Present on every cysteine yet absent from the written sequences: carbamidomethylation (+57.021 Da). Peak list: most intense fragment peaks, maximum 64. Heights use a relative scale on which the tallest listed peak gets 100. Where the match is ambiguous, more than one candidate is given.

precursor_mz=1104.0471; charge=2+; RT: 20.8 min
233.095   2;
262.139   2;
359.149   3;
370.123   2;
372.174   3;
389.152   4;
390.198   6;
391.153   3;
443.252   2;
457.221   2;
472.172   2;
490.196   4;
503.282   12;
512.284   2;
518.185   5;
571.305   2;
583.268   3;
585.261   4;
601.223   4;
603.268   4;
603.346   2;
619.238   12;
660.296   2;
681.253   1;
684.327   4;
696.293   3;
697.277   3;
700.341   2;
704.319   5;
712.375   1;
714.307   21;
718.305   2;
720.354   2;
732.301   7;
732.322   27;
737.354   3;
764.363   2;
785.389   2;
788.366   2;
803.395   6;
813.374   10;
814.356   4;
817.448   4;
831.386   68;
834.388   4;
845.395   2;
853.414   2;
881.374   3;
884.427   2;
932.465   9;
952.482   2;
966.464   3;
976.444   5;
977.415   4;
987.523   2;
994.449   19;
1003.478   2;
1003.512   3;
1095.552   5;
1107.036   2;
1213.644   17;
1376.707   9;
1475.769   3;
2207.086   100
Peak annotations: y2 at 262.139, y3 at 390.198, y4 at 503.282, y7 at 817.448, y8 at 932.465, y9 at 1003.512, y11 at 1213.644, y12 at 1376.707, y13 at 1475.769, b3 at 389.152, b4 at 518.185, b5 at 619.238, b6 at 732.322, b7 at 831.386, b8 at 994.449, b5-H2O at 601.223, b6-H2O at 714.307, b7-H2O at 813.374, b7-NH3 at 814.356, b8-H2O at 976.444, b8-NH3 at 977.415, a2 at 233.095, a4 at 490.196, a7 at 803.395, a8 at 966.464, p at 2207.086, ETLV internal at 443.252
Top hit: MEQETLVYPLADNTVLQDK
Certainty: high
Other contenders: none in contention
Calculated monoisotopic mass: 2206.0828 Da
Explained intensity: 80%
Backbone bonds with an ion: 12 of 18
Protein: Serine/threonine protein kinase (Amuc_1994, B2UP34)
Protein positions: 1-19
Protein's organism: Akkermansia muciniphila
Precursor neutral mass: 2206.080 Da

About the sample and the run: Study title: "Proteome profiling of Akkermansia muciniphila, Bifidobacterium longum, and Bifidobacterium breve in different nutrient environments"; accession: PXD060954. Sample organism: Akkermansia muciniphila ATCC BAA-835. Recorded for this sample: strain: ATCC BAA-835; treatment: monoculture; medium: BHI base medium; material: cell pellet; time: 24 h. Digest: trypsin. The instrument was timsTOF Pro.